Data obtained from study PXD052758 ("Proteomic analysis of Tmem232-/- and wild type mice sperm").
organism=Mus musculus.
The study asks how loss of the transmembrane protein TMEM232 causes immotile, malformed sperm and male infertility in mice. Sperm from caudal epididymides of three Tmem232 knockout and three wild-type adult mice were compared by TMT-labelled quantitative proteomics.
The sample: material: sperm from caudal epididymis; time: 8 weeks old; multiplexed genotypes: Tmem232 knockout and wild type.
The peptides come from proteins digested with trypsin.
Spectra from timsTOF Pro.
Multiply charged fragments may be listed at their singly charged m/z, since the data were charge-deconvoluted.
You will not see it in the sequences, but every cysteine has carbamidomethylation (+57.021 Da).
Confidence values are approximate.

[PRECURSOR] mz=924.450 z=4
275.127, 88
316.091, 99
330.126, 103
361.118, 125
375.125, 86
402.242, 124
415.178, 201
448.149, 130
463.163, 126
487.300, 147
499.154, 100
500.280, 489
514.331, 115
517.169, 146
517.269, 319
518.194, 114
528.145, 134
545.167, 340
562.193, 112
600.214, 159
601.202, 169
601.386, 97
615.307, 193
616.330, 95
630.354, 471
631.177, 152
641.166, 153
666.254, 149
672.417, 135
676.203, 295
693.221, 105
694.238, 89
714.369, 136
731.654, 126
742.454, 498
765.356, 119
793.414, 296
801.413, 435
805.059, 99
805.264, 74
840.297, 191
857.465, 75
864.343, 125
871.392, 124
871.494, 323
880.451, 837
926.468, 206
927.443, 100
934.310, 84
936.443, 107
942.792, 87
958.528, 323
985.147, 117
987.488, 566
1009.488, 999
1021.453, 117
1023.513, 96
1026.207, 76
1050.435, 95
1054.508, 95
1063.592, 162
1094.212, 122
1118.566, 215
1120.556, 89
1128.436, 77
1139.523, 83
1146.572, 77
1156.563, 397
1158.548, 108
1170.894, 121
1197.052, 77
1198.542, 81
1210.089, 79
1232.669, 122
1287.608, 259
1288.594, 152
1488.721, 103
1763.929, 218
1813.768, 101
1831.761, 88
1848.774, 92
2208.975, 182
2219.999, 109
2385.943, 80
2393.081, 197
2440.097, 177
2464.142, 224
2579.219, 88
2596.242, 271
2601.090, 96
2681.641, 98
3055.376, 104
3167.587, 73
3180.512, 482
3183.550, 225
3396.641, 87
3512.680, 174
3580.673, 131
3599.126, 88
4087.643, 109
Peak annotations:
487.300: y(4)
742.454: y(7)
871.494: y(8)
958.528: y(9)
1118.566: y(10)
616.330: y(11)(2+)
801.413: y(15)(2+)
985.147: y(28)(3+)
1094.212: y(31)(3+)
1170.894: y(33)(3+)
415.178: b(4)
871.392: b(8)
2208.975: b(21)
2393.081: b(23)
1197.052: b(23)(2+)
2464.142: b(24)
2579.219: y(25)-18
Call: LADDVDLEQVANETHGHVGADLAALCSEAALQAIR + a sodium ion in place of a proton (+21.982 Da) (site open)
Assignment confidence: 40%
Next best: none